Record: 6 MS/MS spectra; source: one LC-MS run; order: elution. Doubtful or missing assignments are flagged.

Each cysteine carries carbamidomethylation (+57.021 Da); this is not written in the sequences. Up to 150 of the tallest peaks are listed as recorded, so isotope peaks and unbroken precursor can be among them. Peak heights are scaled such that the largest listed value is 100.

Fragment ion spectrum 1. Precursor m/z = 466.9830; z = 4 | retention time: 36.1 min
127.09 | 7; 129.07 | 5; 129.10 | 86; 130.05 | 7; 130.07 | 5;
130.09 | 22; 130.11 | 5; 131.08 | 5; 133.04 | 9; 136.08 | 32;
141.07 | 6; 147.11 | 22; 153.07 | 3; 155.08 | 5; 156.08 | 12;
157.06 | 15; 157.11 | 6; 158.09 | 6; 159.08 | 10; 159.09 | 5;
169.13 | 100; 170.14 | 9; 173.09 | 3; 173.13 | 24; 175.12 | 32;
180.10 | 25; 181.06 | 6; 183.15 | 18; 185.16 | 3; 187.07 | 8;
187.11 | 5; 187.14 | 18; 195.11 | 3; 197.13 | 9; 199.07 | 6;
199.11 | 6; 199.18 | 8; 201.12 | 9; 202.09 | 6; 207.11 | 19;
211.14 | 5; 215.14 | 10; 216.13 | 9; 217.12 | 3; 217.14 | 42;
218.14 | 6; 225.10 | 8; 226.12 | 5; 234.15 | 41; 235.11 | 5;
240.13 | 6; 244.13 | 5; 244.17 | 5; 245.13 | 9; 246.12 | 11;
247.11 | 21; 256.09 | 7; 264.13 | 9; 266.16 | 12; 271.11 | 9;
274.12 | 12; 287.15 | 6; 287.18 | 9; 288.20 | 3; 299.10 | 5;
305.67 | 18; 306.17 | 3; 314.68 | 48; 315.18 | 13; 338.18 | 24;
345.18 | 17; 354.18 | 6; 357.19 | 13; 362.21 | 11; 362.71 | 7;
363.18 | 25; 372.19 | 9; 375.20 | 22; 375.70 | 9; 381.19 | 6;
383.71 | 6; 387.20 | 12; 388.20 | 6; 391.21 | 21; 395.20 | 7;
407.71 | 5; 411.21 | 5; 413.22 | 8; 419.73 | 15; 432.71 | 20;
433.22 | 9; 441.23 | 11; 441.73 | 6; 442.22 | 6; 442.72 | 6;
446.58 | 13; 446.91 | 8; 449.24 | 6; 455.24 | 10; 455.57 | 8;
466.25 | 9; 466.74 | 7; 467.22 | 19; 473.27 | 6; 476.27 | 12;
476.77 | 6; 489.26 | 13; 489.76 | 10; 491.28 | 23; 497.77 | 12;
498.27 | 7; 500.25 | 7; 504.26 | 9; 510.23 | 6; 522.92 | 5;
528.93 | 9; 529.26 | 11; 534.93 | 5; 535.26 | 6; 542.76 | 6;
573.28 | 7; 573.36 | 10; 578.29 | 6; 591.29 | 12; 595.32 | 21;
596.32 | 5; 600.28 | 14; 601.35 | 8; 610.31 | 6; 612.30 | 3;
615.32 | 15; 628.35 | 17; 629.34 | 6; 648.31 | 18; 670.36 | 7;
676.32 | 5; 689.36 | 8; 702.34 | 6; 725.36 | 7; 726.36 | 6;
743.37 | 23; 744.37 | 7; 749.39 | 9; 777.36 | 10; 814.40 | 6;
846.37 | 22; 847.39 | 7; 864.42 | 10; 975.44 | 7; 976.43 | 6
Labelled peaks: no assignments
Match: not identified

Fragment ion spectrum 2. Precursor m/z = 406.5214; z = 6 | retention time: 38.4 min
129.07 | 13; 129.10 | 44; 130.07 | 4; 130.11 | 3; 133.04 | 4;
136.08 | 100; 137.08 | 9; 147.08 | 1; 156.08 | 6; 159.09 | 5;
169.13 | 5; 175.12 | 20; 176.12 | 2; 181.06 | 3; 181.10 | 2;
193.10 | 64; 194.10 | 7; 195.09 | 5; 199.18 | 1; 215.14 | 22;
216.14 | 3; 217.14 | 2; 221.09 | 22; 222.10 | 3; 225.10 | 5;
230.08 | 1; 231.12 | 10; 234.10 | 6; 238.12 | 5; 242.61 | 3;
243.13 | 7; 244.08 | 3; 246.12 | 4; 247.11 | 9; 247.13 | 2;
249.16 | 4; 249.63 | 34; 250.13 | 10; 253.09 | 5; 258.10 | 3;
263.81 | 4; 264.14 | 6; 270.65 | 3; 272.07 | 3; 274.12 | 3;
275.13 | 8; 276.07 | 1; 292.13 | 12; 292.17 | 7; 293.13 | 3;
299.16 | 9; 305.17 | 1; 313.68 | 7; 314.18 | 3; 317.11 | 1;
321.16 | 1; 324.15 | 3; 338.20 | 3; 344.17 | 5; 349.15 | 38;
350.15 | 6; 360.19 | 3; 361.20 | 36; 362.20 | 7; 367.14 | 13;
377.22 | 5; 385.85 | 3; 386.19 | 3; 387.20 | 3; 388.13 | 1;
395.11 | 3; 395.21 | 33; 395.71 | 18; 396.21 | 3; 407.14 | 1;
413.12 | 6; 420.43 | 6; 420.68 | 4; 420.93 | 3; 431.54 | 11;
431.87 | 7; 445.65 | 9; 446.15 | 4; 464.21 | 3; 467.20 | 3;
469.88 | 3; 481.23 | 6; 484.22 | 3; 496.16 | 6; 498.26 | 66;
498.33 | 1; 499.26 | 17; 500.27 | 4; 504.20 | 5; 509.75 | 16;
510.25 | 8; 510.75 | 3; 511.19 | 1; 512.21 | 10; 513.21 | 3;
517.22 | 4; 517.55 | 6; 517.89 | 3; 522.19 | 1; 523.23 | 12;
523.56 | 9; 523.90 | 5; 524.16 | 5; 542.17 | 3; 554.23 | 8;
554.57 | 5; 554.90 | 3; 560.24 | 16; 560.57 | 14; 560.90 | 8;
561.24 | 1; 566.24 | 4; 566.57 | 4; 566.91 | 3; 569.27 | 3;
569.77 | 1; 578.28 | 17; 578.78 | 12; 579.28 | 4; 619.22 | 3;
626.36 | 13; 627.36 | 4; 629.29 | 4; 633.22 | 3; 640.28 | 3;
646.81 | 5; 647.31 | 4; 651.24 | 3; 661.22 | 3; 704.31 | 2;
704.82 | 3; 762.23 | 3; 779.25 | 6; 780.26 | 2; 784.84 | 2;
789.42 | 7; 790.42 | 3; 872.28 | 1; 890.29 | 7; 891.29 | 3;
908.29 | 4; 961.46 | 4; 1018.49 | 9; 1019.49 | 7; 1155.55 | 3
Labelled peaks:
* 175.12 = y(1) +R
* 361.20 = y(2) +W
* 498.26 = y(3) +H
* 249.63 = y(3)^2
* 626.36 = y(4) +K
* 313.68 = y(4)^2
* 789.42 = y(5) +Y
* 395.21 = y(5)^2
* 263.81 = y(5)^3
* 961.46 = y(7) +GD
* 481.23 = y(7)^2
* 321.16 = y(7)^3
* 1018.49 = y(8) +G
* 509.75 = y(8)^2
* 1155.55 = y(9) +H
* 578.28 = y(9)^2
* 385.85 = y(9)^3
* 646.81 = y(10)^2 +H
* 431.54 = y(10)^3
* 469.88 = y(11)^3 +D
* 523.23 = y(12)^3 +C
* 566.24 = y(13)^3 +E
* 221.09 = b(2) +GY
* 349.15 = b(3) +Q
* 512.21 = b(4) +Y
* 344.17 = y(2)-NH3
* 305.17 = y(4)-NH3^2
* 569.27 = y(9)-H2O^2
* 193.10 = a(2)
* 484.22 = a(4)
* 195.09 = internal HG
* 215.14 = internal LE-CO
* 225.10 = internal DH-CO
* 230.08 = internal GGD
* 243.13 = internal LE
* 247.13 = internal HH-CO
* 253.09 = internal DH
* 264.14 = internal YQ-CO
* 275.13 = internal HH
* 276.07 = internal CD
* 292.13 = internal YQ
* 292.17 = internal YK
* 324.15 = internal HW
* 367.14 = internal HGGD
* 413.12 = internal CDH
* 464.21 = internal GDYK
* 542.17 = internal ECDH
* 133.04 = immonium C(cam)
* 136.08 = immonium Y
* 159.09 = immonium W
* 137.08 = immonium Y iso1
* 176.12 = y(1) iso1
* 194.10 = a(2) iso1
* 216.14 = internal LE-CO iso1
* 222.10 = b(2) iso1
* 250.13 = y(3)^2 iso1
* 293.13 = internal YQ iso1
* 314.18 = y(4)^2 iso1
* 350.15 = b(3) iso1
* 362.20 = y(2) iso1
* 386.19 = y(9)^3 iso1
* 395.71 = y(5)^2 iso1
* 396.21 = y(5)^2 iso2
* 431.87 = y(10)^3 iso1
* 499.26 = y(3) iso1
* 500.27 = y(3) iso2
* 510.25 = y(8)^2 iso1
* 510.75 = y(8)^2 iso2
* 513.21 = b(4) iso1
* 523.56 = y(12)^3 iso1
* 523.90 = y(12)^3 iso2
* 566.57 = y(13)^3 iso1
* 566.91 = y(13)^3 iso2
* 569.77 = y(9)-H2O^2 iso1
* 578.78 = y(9)^2 iso1
* 579.28 = y(9)^2 iso2
* 627.36 = y(4) iso1
* 647.31 = y(10)^2 iso1
* 790.42 = y(5) iso1
* 1019.49 = y(8) iso1
Match: GYQYILECDHHGGDYKHWR [firm, 99%]

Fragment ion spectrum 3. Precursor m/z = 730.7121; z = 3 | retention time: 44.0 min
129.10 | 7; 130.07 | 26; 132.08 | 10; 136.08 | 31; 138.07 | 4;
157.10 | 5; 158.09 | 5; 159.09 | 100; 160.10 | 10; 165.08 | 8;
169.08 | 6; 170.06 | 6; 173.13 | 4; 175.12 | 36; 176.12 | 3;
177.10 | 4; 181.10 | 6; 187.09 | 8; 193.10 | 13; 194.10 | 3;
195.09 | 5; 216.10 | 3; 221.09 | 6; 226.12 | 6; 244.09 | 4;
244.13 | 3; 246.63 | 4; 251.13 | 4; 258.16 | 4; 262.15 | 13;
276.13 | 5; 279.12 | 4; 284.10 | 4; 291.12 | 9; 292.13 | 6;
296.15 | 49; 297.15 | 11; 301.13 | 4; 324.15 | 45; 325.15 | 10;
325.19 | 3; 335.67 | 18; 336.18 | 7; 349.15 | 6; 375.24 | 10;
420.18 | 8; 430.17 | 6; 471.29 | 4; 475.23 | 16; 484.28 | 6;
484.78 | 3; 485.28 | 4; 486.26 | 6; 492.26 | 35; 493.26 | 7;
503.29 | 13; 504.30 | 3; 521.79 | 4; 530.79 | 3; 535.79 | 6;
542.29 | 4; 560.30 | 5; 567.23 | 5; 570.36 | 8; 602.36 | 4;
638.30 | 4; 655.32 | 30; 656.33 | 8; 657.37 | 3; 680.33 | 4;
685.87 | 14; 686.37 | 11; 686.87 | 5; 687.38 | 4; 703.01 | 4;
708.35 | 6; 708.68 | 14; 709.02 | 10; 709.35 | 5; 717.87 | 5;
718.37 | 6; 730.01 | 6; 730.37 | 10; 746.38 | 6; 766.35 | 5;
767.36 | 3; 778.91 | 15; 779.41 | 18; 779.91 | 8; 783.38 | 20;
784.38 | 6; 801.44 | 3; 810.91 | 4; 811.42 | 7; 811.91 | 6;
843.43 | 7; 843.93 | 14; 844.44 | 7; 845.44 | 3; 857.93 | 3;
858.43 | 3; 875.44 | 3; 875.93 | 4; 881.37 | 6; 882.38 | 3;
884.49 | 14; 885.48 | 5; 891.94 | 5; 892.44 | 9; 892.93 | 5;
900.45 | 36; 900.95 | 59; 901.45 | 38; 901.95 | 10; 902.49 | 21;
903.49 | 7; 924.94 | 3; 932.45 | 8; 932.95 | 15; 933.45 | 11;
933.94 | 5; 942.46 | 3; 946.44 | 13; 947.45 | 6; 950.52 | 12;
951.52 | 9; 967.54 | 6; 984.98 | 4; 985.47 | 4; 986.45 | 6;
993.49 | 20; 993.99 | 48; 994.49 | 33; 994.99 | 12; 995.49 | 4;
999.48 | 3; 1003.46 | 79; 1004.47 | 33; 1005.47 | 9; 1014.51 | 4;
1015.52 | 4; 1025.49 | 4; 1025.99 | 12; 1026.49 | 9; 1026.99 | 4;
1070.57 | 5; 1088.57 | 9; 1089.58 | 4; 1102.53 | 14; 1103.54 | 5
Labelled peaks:
* 175.12 = y(1) +R
* 492.26 = y(4) +PGY
* 246.63 = y(4)^2
* 655.32 = y(5) +Y
* 783.38 = y(6) +Q
* 946.44 = y(7) +Y
* 1003.46 = y(8) +G
* 1102.53 = y(9) +V
* 157.10 = b(2) +VG
* 244.13 = b(3) +S
* 471.29 = b(5) +VK
* 570.36 = b(6) +V
* 801.44 = b(9) +SSG
* 902.49 = b(10) +T
* 1088.57 = b(11) +W
* 158.09 = y(1)-NH3
* 475.23 = y(4)-NH3
* 638.30 = y(5)-NH3
* 766.35 = y(6)-NH3
* 226.12 = b(3)-H2O
* 325.19 = b(4)-H2O
* 884.49 = b(10)-H2O
* 1070.57 = b(11)-H2O
* 535.79 = b(11)-H2O^2
* 129.10 = a(2)
* 349.15 = internal GYQ
* 136.08 = immonium Y
* 159.09 = immonium W
* 160.10 = immonium W iso1
* 176.12 = y(1) iso1
* 493.26 = y(4) iso1
* 656.33 = y(5) iso1
* 767.36 = y(6)-NH3 iso1
* 784.38 = y(6) iso1
* 903.49 = b(10) iso1
* 947.45 = y(7) iso1
* 1004.47 = y(8) iso1
* 1005.47 = y(8) iso2
* 1089.58 = b(11) iso1
* 1103.54 = y(9) iso1
Match: VGSVKVSSGTWVGYQYPGYR [good, 90%]

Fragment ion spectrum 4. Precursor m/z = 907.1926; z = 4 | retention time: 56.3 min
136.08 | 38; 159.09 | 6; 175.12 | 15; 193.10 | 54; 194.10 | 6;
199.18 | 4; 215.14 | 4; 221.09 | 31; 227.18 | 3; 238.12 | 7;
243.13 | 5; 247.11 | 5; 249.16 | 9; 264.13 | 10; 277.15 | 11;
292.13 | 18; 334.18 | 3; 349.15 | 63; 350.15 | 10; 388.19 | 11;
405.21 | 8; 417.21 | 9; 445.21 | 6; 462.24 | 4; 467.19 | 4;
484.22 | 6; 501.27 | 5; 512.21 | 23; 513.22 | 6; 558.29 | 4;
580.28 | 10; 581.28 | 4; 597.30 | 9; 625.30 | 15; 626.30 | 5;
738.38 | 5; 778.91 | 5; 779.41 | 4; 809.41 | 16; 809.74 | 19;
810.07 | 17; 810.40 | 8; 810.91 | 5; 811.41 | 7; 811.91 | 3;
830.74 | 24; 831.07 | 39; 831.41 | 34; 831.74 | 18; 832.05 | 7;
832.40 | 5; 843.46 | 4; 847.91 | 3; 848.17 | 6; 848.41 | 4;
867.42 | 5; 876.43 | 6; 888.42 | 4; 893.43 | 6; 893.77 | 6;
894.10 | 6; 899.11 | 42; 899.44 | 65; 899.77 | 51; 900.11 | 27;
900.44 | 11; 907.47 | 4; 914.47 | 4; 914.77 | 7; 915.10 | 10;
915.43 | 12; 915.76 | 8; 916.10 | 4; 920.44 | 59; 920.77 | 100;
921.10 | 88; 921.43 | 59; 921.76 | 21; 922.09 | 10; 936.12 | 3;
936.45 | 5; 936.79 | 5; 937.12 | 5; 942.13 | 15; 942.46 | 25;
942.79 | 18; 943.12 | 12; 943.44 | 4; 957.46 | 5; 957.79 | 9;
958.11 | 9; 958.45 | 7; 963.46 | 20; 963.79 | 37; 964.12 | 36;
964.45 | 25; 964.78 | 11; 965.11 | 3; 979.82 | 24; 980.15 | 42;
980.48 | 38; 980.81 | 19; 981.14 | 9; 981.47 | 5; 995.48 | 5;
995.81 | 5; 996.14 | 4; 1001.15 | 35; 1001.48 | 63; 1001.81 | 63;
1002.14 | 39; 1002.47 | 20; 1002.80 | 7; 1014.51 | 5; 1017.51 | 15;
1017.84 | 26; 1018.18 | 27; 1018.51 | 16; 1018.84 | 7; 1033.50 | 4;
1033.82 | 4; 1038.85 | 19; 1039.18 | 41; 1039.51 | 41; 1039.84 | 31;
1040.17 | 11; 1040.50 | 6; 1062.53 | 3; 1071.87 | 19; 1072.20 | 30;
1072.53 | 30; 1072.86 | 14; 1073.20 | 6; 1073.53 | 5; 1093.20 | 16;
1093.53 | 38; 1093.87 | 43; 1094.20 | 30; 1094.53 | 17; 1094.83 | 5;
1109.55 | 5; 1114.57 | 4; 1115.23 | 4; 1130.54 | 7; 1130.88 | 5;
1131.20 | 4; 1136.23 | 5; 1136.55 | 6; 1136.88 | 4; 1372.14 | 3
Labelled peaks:
* 175.12 = y(1) +R
* 830.74 = y(19)^3
* 920.44 = y(22)^3 +PGD
* 963.46 = y(23)^3 +E
* 1001.15 = y(24)^3 +L
* 1038.85 = y(25)^3 +L
* 1093.20 = y(26)^3 +Y
* 221.09 = b(2) +GY
* 349.15 = b(3) +Q
* 512.21 = b(4) +Y
* 625.30 = b(5) +L
* 738.38 = b(6) +L
* 867.42 = b(7) +E
* 1014.51 = y(8)-NH3
* 193.10 = a(2)
* 484.22 = a(4)
* 597.30 = a(5)
* 199.18 = internal LL-CO
* 215.14 = internal LE-CO
* 227.18 = internal LL
* 243.13 = internal LE
* 249.16 = internal YL-CO
* 264.13 = internal YQ-CO
* 277.15 = internal YL
* 292.13 = internal YQ
* 405.21 = internal QYL
* 136.08 = immonium Y
* 159.09 = immonium W
* 194.10 = a(2) iso1
* 350.15 = b(3) iso1
* 513.22 = b(4) iso1
* 626.30 = b(5) iso1
* 831.07 = y(19)^3 iso1
* 831.41 = y(19)^3 iso2
* 831.74 = y(19)^3 iso3
* 920.77 = y(22)^3 iso1
* 921.10 = y(22)^3 iso2
* 921.43 = y(22)^3 iso3
* 963.79 = y(23)^3 iso1
* 964.12 = y(23)^3 iso2
* 964.45 = y(23)^3 iso3
* 1001.48 = y(24)^3 iso1
* 1001.81 = y(24)^3 iso2
* 1002.14 = y(24)^3 iso3
* 1039.18 = y(25)^3 iso1
* 1039.51 = y(25)^3 iso2
* 1039.84 = y(25)^3 iso3
* 1093.53 = y(26)^3 iso1
* 1093.87 = y(26)^3 iso2
* 1094.20 = y(26)^3 iso3
Match: GYQYLLEPGDFRHWNEWGAFQPQM[Oxidation]QSLRR [good, 90%]

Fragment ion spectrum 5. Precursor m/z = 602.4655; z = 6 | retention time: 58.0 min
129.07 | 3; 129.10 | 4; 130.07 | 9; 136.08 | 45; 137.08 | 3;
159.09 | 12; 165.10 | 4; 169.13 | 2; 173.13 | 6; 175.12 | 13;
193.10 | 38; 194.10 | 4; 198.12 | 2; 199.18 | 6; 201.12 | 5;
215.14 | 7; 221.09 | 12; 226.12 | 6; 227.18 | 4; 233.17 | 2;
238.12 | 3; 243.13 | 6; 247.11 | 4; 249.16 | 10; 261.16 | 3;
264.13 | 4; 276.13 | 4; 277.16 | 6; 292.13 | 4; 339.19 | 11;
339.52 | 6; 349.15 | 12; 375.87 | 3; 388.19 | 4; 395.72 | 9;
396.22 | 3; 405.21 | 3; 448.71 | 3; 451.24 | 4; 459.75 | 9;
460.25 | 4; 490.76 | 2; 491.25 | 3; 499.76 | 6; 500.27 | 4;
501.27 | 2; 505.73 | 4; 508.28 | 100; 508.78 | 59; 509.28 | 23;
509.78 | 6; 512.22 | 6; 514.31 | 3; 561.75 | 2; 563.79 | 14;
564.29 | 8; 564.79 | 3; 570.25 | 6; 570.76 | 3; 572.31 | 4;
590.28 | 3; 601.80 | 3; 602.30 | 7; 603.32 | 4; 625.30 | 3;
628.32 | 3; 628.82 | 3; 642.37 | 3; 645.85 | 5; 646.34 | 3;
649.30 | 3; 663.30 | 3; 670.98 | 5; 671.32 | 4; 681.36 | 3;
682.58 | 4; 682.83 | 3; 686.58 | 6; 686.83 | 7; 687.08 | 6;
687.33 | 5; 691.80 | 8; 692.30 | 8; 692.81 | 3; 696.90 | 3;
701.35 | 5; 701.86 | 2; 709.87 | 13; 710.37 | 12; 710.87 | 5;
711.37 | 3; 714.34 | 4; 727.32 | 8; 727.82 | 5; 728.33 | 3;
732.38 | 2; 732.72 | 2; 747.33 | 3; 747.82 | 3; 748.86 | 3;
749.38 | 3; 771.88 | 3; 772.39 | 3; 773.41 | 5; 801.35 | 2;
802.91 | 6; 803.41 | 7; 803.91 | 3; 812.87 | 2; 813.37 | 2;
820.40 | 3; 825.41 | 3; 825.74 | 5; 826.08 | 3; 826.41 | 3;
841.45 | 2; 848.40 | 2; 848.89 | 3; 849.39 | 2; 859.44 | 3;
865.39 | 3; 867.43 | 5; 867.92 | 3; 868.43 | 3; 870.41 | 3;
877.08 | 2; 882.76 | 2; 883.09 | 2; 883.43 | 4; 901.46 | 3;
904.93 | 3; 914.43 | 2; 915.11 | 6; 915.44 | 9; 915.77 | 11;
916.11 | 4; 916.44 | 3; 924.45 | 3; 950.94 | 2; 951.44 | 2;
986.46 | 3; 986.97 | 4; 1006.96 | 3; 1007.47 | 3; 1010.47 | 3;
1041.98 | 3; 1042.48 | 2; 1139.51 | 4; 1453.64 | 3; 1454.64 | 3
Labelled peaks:
* 175.12 = y(1) +R
* 395.72 = y(6)^2
* 459.75 = y(7)^2 +Q
* 508.28 = y(8)^2 +P
* 339.19 = y(8)^3
* 572.31 = y(9)^2 +Q
* 645.85 = y(10)^2 +F
* 681.36 = y(11)^2 +A
* 709.87 = y(12)^2 +G
* 802.91 = y(13)^2 +W
* 924.45 = y(15)^2 +NE
* 825.41 = y(19)^3
* 882.76 = y(21)^3 +GD
* 915.11 = y(22)^3 +P
* 221.09 = b(2) +GY
* 349.15 = b(3) +Q
* 512.22 = b(4) +Y
* 625.30 = b(5) +L
* 867.43 = b(7) +LE
* 514.31 = y(4)-NH3
* 642.37 = y(5)-NH3
* 773.41 = y(6)-NH3
* 901.46 = y(7)-NH3
* 451.24 = y(7)-NH3^2
* 499.76 = y(8)-NH3^2
* 563.79 = y(9)-NH3^2
* 701.35 = y(12)-NH3^2
* 193.10 = a(2)
* 129.07 = internal GA
* 173.13 = internal SL-CO
* 198.12 = internal QP-CO
* 199.18 = internal LL-CO
* 201.12 = internal SL
* 215.14 = internal LE-CO
* 226.12 = internal QP
* 227.18 = internal LL
* 243.13 = internal LE
* 249.16 = internal YL-CO
* 264.13 = internal YQ-CO
* 276.13 = internal FQ
* 277.16 = internal YL
* 292.13 = internal YQ
* 405.21 = internal QYL
* 136.08 = immonium Y
* 159.09 = immonium W
* 137.08 = immonium Y iso1
* 194.10 = a(2) iso1
* 339.52 = y(8)^3 iso1
* 396.22 = y(6)^2 iso1
* 460.25 = y(7)^2 iso1
* 508.78 = y(8)^2 iso1
* 509.28 = y(8)^2 iso2
* 509.78 = y(8)^2 iso3
* 564.29 = y(9)-NH3^2 iso1
* 564.79 = y(9)-NH3^2 iso2
* 646.34 = y(10)^2 iso1
* 701.86 = y(12)-NH3^2 iso1
* 710.37 = y(12)^2 iso1
* 710.87 = y(12)^2 iso2
* 711.37 = y(12)^2 iso3
* 803.41 = y(13)^2 iso1
* 803.91 = y(13)^2 iso2
* 825.74 = y(19)^3 iso1
* 826.08 = y(19)^3 iso2
* 826.41 = y(19)^3 iso3
* 868.43 = b(7) iso1
* 883.09 = y(21)^3 iso1
* 883.43 = y(21)^3 iso2
* 915.44 = y(22)^3 iso1
* 915.77 = y(22)^3 iso2
* 916.11 = y(22)^3 iso3
Match: GYQYLLEPGDFRHWNEWGAFQPQMQSLRR [firm, 99%]

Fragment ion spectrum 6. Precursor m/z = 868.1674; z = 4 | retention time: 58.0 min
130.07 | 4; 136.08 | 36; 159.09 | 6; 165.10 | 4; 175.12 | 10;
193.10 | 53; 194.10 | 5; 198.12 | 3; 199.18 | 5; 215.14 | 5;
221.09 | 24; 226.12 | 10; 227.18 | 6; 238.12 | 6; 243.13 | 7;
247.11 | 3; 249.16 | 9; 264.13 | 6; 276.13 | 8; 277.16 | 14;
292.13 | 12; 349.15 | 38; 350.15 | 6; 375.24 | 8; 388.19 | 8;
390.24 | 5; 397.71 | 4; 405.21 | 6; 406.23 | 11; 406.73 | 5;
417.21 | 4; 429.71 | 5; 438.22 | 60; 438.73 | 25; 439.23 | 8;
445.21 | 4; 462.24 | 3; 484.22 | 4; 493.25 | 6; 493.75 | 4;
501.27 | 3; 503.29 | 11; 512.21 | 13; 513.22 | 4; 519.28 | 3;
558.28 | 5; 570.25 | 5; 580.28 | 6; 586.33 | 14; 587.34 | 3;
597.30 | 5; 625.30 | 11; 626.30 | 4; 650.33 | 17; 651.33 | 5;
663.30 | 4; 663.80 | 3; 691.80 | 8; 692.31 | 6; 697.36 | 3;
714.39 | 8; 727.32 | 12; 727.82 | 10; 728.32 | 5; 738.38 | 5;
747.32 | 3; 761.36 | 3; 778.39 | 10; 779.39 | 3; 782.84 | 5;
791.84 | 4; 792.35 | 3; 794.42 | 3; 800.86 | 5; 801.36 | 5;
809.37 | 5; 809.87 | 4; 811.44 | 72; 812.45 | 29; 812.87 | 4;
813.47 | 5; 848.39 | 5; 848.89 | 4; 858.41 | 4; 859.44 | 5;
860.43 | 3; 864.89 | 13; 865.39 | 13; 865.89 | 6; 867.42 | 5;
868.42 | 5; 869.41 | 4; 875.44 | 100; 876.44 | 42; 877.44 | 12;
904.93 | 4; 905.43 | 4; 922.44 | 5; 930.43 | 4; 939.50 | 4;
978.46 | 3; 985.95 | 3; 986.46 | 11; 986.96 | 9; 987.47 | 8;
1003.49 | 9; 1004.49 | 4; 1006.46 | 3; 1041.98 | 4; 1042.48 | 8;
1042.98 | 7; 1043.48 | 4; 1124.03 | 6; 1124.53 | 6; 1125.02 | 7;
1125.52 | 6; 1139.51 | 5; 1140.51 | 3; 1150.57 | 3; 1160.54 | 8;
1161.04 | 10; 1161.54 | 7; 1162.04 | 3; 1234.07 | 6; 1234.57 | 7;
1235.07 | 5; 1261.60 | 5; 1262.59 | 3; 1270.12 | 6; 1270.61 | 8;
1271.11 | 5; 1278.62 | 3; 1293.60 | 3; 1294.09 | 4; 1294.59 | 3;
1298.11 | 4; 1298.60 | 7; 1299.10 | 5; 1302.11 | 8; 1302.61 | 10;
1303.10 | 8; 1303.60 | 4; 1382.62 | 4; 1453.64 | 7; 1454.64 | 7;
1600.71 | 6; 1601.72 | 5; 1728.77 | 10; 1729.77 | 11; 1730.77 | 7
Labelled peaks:
* 175.12 = y(1) +R
* 375.24 = y(3) +SL
* 503.29 = y(4) +Q
* 650.33 = y(5) +M[Oxidation]
* 778.39 = y(6) +Q
* 875.44 = y(7) +P
* 438.22 = y(7)^2
* 1003.49 = y(8) +Q
* 1150.57 = y(9) +F
* 1302.11 = y(21)^2
* 221.09 = b(2) +GY
* 349.15 = b(3) +Q
* 512.21 = b(4) +Y
* 625.30 = b(5) +L
* 738.38 = b(6) +L
* 1160.54 = b(19)^2
* 1234.07 = b(20)^2 +F
* 1298.11 = b(21)^2 +Q
* 586.33 = y(5)-CH4SO
* 714.39 = y(6)-CH4SO
* 761.36 = y(6)-NH3
* 811.44 = y(7)-CH4SO
* 858.41 = y(7)-NH3
* 406.23 = y(7)-CH4SO^2
* 429.71 = y(7)-NH3^2
* 939.50 = y(8)-CH4SO
* 493.25 = y(8)-H2O^2
* 1261.60 = y(11)-NH3
* 1293.60 = y(21)-NH3^2
* 930.43 = b(15)-NH3^2
* 193.10 = a(2)
* 484.22 = a(4)
* 597.30 = a(5)
* 198.12 = internal QP-CO
* 199.18 = internal LL-CO
* 215.14 = internal LE-CO
* 226.12 = internal QP
* 227.18 = internal LL
* 243.13 = internal LE
* 249.16 = internal YL-CO
* 264.13 = internal YQ-CO
* 276.13 = internal FQ
* 277.16 = internal YL
* 292.13 = internal YQ
* 390.24 = internal YLL
* 405.21 = internal QYL
* 519.28 = internal YLLE
* 136.08 = immonium Y
* 159.09 = immonium W
* 194.10 = a(2) iso1
* 350.15 = b(3) iso1
* 406.73 = y(7)-CH4SO^2 iso1
* 438.73 = y(7)^2 iso1
* 439.23 = y(7)^2 iso2
* 493.75 = y(8)-H2O^2 iso1
* 513.22 = b(4) iso1
* 587.34 = y(5)-CH4SO iso1
* 626.30 = b(5) iso1
* 651.33 = y(5) iso1
* 779.39 = y(6) iso1
* 812.45 = y(7)-CH4SO iso1
* 876.44 = y(7) iso1
* 877.44 = y(7) iso2
* 1004.49 = y(8) iso1
* 1161.04 = b(19)^2 iso1
* 1161.54 = b(19)^2 iso2
* 1162.04 = b(19)^2 iso3
* 1234.57 = b(20)^2 iso1
* 1235.07 = b(20)^2 iso2
* 1262.59 = y(11)-NH3 iso1
* 1294.09 = y(21)-NH3^2 iso1
* 1294.59 = y(21)-NH3^2 iso2
* 1298.60 = b(21)^2 iso1
* 1299.10 = b(21)^2 iso2
* 1302.61 = y(21)^2 iso1
* 1303.10 = y(21)^2 iso2
* 1303.60 = y(21)^2 iso3
Match: GYQYLLEPGDFRHWNEWGAFQPQM[Oxidation]QSLR [firm, 99%]

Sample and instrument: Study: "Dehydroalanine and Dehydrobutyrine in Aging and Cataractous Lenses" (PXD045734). The sample under study is from Homo sapiens. The study quantifies dehydroalanine and dehydrobutyrine modifications on human lens proteins as a function of donor age and age-related nuclear cataract. Lenses from donors of different age groups, with or without cataract, were dissected into regions and fractionated by solubility before label-free proteomics. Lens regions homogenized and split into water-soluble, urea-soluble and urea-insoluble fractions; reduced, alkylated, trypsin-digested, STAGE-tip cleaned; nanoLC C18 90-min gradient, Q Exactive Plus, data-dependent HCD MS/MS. Sample conditions: material: lens fiber cells; extract: urea-soluble fraction; lens region: inner nucleus. Cleaved with trypsin. Fragmentation was carried out by HCD.